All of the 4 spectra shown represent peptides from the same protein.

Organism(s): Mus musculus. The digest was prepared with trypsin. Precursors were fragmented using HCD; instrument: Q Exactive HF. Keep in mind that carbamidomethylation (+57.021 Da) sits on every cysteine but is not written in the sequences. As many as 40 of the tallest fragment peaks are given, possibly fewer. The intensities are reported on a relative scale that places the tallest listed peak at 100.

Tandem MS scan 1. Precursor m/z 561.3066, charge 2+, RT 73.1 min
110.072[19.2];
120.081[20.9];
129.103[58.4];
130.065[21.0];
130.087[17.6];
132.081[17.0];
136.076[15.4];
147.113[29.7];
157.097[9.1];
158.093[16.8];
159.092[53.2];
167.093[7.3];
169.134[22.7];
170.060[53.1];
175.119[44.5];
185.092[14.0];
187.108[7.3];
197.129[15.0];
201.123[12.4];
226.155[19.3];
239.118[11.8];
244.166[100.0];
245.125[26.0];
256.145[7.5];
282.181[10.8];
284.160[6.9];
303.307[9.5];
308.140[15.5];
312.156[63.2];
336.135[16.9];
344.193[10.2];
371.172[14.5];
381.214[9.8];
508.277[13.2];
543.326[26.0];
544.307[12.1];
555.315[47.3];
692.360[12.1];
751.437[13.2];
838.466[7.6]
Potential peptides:
1. WPSPVPVDPK [confident]
Fragment assignments:
y1-H2O: 129.103
y1-NH3: 130.087
y1: 147.113
imm. W: 159.092
y2-H2O: 226.155
y2: 244.166
a2: 256.145
int SPV: 284.160
int PVD: 312.156
b3: 371.172
int PSPV: 381.214
int PVPVD: 508.277
y5: 555.315
y7: 751.437
y8: 838.466

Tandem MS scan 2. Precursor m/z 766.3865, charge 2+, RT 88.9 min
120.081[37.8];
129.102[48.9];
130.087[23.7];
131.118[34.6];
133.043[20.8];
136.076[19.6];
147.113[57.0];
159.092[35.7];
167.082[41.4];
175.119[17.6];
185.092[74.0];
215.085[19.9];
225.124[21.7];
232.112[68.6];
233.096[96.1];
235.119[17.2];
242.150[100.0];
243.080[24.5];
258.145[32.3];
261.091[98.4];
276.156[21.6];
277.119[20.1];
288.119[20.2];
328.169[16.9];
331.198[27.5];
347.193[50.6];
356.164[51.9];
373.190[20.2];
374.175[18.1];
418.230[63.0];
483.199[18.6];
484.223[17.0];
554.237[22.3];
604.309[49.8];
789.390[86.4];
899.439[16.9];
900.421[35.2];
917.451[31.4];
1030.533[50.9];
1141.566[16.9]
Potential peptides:
1. EMLQLQGQWAAEK [confident]
Fragment assignments:
y1-H2O: 129.102
y1-NH3: 130.087
y1: 147.113
imm. W: 159.092
a2: 233.096
int LQ: 242.150
b2-H2O: 243.080
y2-H2O: 258.145
b2: 261.091
y2: 276.156
y3: 347.193
b3-H2O: 356.164
int MLQ: 373.190
b3: 374.175
y4: 418.230
b4-H2O: 484.223
y5: 604.309
y7: 789.390
y8-H2O: 899.439
y8-NH3: 900.421
y8: 917.451
y9: 1030.533
y10-NH3: 1141.566

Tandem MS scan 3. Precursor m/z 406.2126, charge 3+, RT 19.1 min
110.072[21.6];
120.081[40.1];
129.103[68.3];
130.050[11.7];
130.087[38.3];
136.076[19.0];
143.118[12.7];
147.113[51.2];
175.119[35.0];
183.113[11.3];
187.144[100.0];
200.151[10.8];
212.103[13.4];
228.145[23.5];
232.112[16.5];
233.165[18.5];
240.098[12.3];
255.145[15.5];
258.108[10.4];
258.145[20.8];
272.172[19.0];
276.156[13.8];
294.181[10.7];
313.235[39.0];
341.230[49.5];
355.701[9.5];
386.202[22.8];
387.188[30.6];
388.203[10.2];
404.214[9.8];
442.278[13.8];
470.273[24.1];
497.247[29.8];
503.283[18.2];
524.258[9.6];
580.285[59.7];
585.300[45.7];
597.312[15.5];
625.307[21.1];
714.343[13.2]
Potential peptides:
1. RALEDEVQEK [confident]
Fragment assignments:
y1-H2O: 129.103
y1-NH3: 130.087
y1: 147.113
a2: 200.151
b2: 228.145
int QE-H2O: 240.098
int QE: 258.108
y2-H2O: 258.145
y2: 276.156
a3: 313.235
b3: 341.230
y3-H2O: 386.202
y3-NH3: 387.188
y3: 404.214
a4: 442.278
b4: 470.273
y4: 503.283
b5: 585.300
b6: 714.343

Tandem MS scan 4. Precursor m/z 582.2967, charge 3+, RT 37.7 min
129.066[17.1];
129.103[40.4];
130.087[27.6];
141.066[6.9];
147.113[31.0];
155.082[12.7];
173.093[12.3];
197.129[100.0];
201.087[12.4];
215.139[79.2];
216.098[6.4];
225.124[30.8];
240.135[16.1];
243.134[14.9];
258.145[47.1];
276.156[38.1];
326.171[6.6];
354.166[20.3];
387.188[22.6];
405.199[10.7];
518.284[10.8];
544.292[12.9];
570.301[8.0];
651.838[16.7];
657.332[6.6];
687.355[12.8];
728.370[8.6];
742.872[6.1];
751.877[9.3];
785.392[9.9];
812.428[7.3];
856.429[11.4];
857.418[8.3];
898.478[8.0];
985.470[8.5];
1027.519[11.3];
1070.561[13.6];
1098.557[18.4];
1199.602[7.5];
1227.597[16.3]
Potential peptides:
1. ELEASQGRVEQLEEK [confident]
Fragment assignments:
y1-H2O: 129.103
y1-NH3: 130.087
y1: 147.113
int EA-CO: 173.093
int EA: 201.087
a2: 215.139
int SQ: 216.098
b2-H2O: 225.124
b2: 243.134
y2-H2O: 258.145
y2: 276.156
b3-H2O: 354.166
y3-H2O: 387.188
y3: 405.199
y4: 518.284
y9^2: 544.292
y11^2: 651.838
y12^2: 687.355
y13-H2O^2: 742.872
y13^2: 751.877
a11: 1199.602
b11: 1227.597

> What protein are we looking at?
Ciliary rootlet coiled-coil protein 2 (Crocc2, F6XLV1).